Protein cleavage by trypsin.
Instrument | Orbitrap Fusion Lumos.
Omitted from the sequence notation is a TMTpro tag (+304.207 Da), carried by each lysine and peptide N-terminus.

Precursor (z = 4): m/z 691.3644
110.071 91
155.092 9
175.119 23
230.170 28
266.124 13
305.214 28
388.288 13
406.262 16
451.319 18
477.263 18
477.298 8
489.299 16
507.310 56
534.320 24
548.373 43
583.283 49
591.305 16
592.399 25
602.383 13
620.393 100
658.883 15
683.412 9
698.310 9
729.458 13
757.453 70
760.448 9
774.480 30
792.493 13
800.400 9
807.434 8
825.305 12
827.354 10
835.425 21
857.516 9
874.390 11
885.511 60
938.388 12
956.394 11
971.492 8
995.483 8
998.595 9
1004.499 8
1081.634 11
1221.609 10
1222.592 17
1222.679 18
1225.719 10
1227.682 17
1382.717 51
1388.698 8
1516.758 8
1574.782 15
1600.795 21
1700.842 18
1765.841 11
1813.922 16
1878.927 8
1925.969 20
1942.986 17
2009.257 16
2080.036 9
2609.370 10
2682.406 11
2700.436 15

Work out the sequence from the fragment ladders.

The 4+ precursor ion, m/z 691.3644, has neutral mass 2761.428 Da.

y ladder, starting at 19.018 for water plus a proton, read from the C-terminus:
y1 175.119: +156.101 = R
y(n) 583.283: +408.164 = unidentified residues
y(n) 698.310: +115.027 = D
y(n) 827.354: +129.044 = E
y(n) 956.394: +129.040 = E
y(n) 1388.698: +432.304 = K(+304.21)
y(n) 1516.758: +128.060 = Q
From the end of the y ladder to the whole peptide (MH+): 1245.68 = unidentified residues

From a start of one proton (1.007), the b ions read from the N-terminal end:
b1 406.262: +405.255 = T with the terminal +304.21
b2 507.310: +101.048 = T
b3 620.393: +113.083 = L/I
b4 757.453: +137.060 = H
b5 885.511: +128.058 = Q
b6 998.595: +113.084 = L/I

Given the precursor mass, the b ion at 998.595 and the y ion at 1516.758 break bonds that are 248.09 apart: a gap that may be M(+15.99) + T (this step gives no order)

The steps fix TTLHQL[gap 248.09]QKEED[gap 408.164]R, where a mass stands for residues that they leave open. Leu and Ile weigh the same, so both are written L.

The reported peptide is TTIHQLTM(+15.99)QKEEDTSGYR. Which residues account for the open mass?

The gap of 248.09 is TM(+15.99), calculated 248.083.
The gap of 408.164 is TSGY, calculated 408.164.
The peptide's calculated mass is 2761.420 Da.

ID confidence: secure
Labelled peaks:
175.119  y1
583.283  y5
698.310  y6
827.354  y7
956.394  y8
1388.698  y9
1516.758  y10
406.262  b1
507.310  b2
620.393  b3
757.453  b4
885.511  b5
998.595  b6
938.388  y8-H2O
1700.842  y12-CH4SO
1813.922  y13-CH4SO
489.299  b2-H2O
602.383  b3-H2O
1081.634  b7-H2O
592.399  a3
729.458  a4
857.516  a5
266.124  int. HQ
110.071  imm(H)
305.214  tag ion